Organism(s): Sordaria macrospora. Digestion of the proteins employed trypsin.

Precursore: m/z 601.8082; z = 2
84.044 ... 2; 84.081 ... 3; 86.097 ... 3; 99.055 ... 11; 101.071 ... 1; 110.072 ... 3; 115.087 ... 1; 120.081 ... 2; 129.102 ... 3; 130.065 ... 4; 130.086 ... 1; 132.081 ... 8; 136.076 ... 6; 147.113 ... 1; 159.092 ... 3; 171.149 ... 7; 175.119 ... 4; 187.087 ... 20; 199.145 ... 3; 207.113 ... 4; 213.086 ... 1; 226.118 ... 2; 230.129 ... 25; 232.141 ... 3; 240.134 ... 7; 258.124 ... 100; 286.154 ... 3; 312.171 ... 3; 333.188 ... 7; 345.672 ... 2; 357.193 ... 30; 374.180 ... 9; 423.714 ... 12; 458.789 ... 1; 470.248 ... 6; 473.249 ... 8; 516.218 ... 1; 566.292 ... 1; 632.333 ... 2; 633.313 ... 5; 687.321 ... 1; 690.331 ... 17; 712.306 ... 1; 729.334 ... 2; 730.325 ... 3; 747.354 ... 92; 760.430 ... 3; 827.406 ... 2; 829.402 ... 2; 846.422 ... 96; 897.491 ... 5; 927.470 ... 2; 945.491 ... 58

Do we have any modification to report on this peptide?
No.

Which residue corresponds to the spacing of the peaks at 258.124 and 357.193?
The gap is 99.069, which matches valine (V), residue mass 99.068.

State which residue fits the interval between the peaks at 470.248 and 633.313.
Subtraction gives 163.065, which matches the residue mass of tyrosine (Y) (163.063).

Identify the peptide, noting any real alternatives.
AWVVGGYHTGR
Estimated confidence: 0.99

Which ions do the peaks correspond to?
175.119 [y1]; 232.141 [y2]; 333.188 [y3]; 470.248 [y4]; 633.313 [y5]; 690.331 [y6]; 345.672 [y6++]; 747.354 [y7]; 374.180 [y7++]; 846.422 [y8]; 423.714 [y8++]; 945.491 [y9]; 473.249 [y9++]; 566.292 [y10++]; 258.124 [b2]; 357.193 [b3]; 730.325 [y7-NH3]; 829.402 [y8-NH3]; 230.129 [a2]; 171.149 [internal VV-CO]; 199.145 [internal VV]; 286.154 [internal WV]; 110.072 [imm H]; 136.076 [imm Y]; 159.092 [imm W]

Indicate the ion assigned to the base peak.
The ion b2 gives the peak at m/z 258.124; it corresponds to the first 2 residues (AW), charge 1+.

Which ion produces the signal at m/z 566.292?
The peak at m/z 566.292 comes from y10++, that is, the last 10 residues (WVVGGYHTGR), charge 2+.